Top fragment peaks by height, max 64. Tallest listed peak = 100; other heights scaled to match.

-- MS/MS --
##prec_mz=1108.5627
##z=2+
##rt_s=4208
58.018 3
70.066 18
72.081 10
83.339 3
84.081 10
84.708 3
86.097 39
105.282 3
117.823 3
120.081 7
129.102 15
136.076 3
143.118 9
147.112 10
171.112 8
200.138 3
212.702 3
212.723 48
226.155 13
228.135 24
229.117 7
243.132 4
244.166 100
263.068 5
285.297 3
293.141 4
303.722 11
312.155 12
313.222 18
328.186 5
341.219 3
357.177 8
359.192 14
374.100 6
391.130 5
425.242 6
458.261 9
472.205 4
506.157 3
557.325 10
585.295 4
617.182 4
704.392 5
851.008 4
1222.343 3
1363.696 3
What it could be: {"AVIEQNGQLTVIEYGDQNPK": "possible"}
Precursor neutral mass: 2215.111 Da
Peaks accounted for: 70.066 is imm P, 72.081 is imm V, 84.081 is imm K-NH3, 86.097 is imm L/I, 129.102 is y1-H2O, 136.076 is imm Y, 143.118 is a2, 147.112 is y1, 171.112 is b2, 226.155 is y2-H2O, 244.166 is y2

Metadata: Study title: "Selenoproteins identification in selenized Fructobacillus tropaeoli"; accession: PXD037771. Sample: Fructobacillus tropaeoli. Experimental condition: strain: CRL 2034; material: cell-free extract; medium: MRSf; time: 24 h growth; extract: size-exclusion chromatography selenium peak fraction, trypsin digest. The proteins had been digested by trypsin. MS/MS on Q Exactive HF, fragmentation by HCD.